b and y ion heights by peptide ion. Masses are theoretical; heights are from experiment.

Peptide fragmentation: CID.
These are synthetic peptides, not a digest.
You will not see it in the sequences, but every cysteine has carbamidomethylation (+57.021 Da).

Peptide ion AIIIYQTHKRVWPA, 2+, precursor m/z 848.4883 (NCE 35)
298.21 (40) [b3]
373.19 (20) [y3]
411.30 (40) [b4]
561.81 (30) [y9++]
574.36 (20) [b5]
612.86 (20) [b10++]
628.36 (140) [y5]
643.34 (40) [y10++]
662.40 (80) [b11++]
699.89 (60) [y11++]
702.42 (30) [b6]
755.44 (1000) [b12++]
756.45 (210) [y6]
803.47 (240) [b7]
803.96 (140) [b13++]
812.97 (120) [y13++]
893.51 (80) [y7]
940.53 (60) [b8]
994.56 (80) [y8]
1068.62 (100) [b9]
1122.62 (80) [y9]
1224.72 (30) [b10]
1285.68 (70) [y10]
1323.79 (70) [b11]
1398.76 (20) [y11]
1509.87 (40) [b12]

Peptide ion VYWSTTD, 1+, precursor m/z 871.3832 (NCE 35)
263.14 (47) [b2]
336.14 (35) [y3]
423.17 (81) [y4]
449.22 (453) [b3]
536.25 (384) [b4]
609.25 (1000) [y5]
637.30 (419) [b5]
738.35 (593) [b6]
772.31 (47) [y6]

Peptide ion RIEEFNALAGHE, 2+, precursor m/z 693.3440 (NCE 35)
285.12 (220) [y2]
342.14 (260) [y3]
356.17 (30) [y7++]
395.20 (50) [b6++]
399.24 (80) [b3]
413.18 (270) [y4]
430.72 (40) [b7++]
487.26 (50) [b8++]
522.78 (30) [b9++]
526.26 (140) [y5]
528.28 (130) [b4]
551.29 (30) [b10++]
558.75 (20) [y10++]
597.30 (210) [y6]
615.29 (30) [y11++]
619.82 (940) [b11++]
675.35 (540) [b5]
711.34 (60) [y7]
789.39 (110) [b6]
858.41 (110) [y8]
860.43 (260) [b7]
973.51 (740) [b8]
987.45 (90) [y9]
1044.55 (890) [b9]
1101.57 (1000) [b10]
1116.50 (20) [y10]
1229.58 (40) [y11]

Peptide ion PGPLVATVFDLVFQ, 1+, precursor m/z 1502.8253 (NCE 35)
464.29 (70) [b5]
535.32 (150) [b6]
636.37 (40) [b7]
735.44 (80) [b8]
882.51 (200) [b9]
968.51 (20) [y8]
997.54 (410) [b10]
1039.55 (20) [y9]
1110.62 (460) [b11]
1209.69 (1000) [b12]
1348.75 (20) [y12]
1356.76 (550) [b13]